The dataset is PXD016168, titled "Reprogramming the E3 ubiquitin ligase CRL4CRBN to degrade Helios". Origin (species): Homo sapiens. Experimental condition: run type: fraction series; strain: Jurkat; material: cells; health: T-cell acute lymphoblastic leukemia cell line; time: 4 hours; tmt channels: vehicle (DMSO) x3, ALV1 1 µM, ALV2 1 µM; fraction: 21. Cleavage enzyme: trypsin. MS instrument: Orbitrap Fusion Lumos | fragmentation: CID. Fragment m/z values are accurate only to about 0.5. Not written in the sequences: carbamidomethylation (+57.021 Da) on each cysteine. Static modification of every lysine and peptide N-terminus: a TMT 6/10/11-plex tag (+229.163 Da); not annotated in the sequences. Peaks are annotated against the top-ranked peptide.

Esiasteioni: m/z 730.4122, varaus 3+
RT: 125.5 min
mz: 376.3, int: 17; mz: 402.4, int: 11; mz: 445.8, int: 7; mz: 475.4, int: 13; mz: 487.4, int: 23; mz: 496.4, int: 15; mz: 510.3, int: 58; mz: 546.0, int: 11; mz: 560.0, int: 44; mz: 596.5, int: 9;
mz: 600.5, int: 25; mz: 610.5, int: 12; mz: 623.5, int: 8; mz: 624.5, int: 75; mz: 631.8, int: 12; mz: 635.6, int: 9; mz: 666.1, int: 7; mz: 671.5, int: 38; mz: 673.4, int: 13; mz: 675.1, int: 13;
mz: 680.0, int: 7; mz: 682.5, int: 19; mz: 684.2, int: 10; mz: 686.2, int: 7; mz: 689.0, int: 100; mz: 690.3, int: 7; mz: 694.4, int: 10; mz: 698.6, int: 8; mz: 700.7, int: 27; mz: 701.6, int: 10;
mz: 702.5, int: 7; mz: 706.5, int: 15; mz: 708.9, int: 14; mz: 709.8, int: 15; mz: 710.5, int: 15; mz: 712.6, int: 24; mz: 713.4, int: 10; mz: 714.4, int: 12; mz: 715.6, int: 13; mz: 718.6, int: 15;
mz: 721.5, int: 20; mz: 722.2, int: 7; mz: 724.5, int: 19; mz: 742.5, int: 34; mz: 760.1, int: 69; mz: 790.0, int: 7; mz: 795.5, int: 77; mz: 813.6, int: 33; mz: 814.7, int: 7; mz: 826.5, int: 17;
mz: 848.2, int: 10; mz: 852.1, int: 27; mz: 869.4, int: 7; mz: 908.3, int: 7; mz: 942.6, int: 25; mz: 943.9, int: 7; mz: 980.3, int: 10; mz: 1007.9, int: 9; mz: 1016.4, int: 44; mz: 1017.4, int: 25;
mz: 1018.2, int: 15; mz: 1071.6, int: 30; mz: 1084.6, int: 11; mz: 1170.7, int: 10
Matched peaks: 487.4 y4, 600.5 y5 +I, 671.5 y6 +A, 742.5 y7 +A, 813.6 y8 +A, 942.6 y9 +E, 1071.6 y10 +E, 1170.7 y11 +V, 402.4 b3^2 +KSE, 445.8 b4^2 +S, 510.3 b5^2 +E, 560.0 b6^2 +V, 624.5 b7^2 +E, 689.0 b8^2 +E, 760.1 b10^2 +AA, 795.5 b11^2 +A, 852.1 b12^2 +I, 680.0 b8-18^2, 715.6 b9-18^2, 814.7 y8 M+1
Best candidate: KSESEVEEAAAIIAQR
Chance of being right: 99%
Modifications: only the fixed ones
Theoretical neutral mass: 2188.2105 Da
Precursor mass error: +1.9 ppm
Intensity explained: 55%
Bonds covered: 10 of 15
Taxon: Homo sapiens